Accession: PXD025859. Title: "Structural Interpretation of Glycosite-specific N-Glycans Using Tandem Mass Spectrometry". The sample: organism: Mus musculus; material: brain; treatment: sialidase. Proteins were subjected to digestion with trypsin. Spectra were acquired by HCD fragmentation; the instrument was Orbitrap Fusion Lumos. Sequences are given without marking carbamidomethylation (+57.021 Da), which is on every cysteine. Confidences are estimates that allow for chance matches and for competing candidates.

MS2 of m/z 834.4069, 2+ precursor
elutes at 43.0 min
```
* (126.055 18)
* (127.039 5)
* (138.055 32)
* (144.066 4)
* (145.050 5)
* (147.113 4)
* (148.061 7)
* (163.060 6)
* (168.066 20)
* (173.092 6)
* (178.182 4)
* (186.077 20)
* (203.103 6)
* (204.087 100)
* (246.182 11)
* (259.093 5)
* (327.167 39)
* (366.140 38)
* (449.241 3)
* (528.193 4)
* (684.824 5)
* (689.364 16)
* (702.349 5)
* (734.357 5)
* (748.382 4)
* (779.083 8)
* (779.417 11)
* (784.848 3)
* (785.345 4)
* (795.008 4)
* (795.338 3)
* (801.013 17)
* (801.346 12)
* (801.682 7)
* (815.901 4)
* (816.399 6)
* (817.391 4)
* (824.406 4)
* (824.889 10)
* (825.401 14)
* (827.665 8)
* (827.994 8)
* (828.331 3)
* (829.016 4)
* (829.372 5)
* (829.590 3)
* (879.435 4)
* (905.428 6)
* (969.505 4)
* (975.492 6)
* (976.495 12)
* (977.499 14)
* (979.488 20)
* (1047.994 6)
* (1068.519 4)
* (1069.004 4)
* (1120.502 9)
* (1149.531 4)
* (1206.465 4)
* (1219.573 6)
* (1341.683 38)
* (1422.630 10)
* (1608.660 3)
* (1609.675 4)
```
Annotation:
825.401 precursor-H2O++
246.182 y2
1422.630 b12
1120.502 y9
1219.573 y10
702.349 y12++
147.113 y1
449.241 b4
First choice: YTALVDQ[Deamidated]EEKEDVK 30%; alternatively something else 70%